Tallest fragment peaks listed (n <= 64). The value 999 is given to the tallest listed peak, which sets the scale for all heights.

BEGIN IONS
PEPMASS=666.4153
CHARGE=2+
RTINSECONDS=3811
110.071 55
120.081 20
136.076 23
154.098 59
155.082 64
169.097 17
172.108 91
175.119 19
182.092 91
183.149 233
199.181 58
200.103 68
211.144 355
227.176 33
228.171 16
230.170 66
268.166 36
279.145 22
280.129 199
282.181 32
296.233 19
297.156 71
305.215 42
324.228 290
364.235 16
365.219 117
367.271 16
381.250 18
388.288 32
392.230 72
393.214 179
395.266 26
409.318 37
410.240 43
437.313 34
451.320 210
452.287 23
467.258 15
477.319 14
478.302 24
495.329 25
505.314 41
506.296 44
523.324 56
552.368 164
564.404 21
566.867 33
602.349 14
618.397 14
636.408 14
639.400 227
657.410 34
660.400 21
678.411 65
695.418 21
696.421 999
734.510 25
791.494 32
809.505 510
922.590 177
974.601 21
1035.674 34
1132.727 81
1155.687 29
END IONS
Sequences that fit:
1. QAPLLIGSTK(tmtpro) (99%)
Modified residues: a TMTpro tag on K10; Chemical formula: C54[13C]7H107N13[15N]2O17; Calculated monoisotopic mass: 1330.8145 Da; Mass error: +1.2 ppm; Matched intensity: 85%; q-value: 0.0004; Organism: Mus musculus; Stretches of unproven order: Q1-A2
Ions assigned: y_4 (696.421); y_5 (809.505); int(PL) (211.144); int(PLL) (324.228); int(PL-CO) (183.149); y_3 (639.400); y_1 (451.320); b_3-NH3 (280.129); b_4-NH3 (393.214); y_6 (922.590); y_2 (552.368); b_2-H2O (182.092); a_2 (172.108); y_8 (1132.727); b_4-H2O (392.230); b_3 (297.156); b_2 (200.103); y_4-H2O (678.411); int(LL-CO) (199.181); b_5 (523.324); b_5-NH3 (506.296); b_4 (410.240); tag ion (305.215); b_5-H2O (505.314); y_7 (1035.674); parent-H2O^2 (657.410); int(PLLI) (437.313); int(LL) (227.176); y_8^2 (566.867); int(APL) (282.181); y_5-H2O (791.494); int(APLL) (395.266); a_5 (495.329); b_3-H2O (279.145); int(AP) (169.097); b_6 (636.408); b_6-H2O (618.397)

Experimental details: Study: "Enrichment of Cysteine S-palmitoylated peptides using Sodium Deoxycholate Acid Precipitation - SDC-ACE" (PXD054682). The study covers Acyrthosiphon pisum and Mus musculus. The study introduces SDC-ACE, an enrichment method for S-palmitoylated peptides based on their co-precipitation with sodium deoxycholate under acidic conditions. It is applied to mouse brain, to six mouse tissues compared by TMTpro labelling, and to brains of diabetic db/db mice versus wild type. Carbonate membrane enrichment, NEM blocking of free cysteines, Lys-C/trypsin digestion, TMTpro labelling, SDC acid precipitation, DTT de-palmitoylation and iodoacetamide alkylation, high-pH RP fractionation into 20 fractions; nanoLC C18, Orbitrap Exploris 480, HCD. Experimental condition: material: tissue membrane protein fraction (pooled TMT mix of six tissues); tmt channels: kidney, heart, brain, liver, brown adipose tissue, white adipose tissue (2 replicates each), tissue mixture; extract: SDC-ACE enriched de-palmitoylated peptides; method: TMTpro labelling, high pH RP fractionation, Orbitrap Exploris 480, HCD; fraction: high pH fraction 05. The enzyme used for digestion was trypsin. Method used for fragmentation: HCD.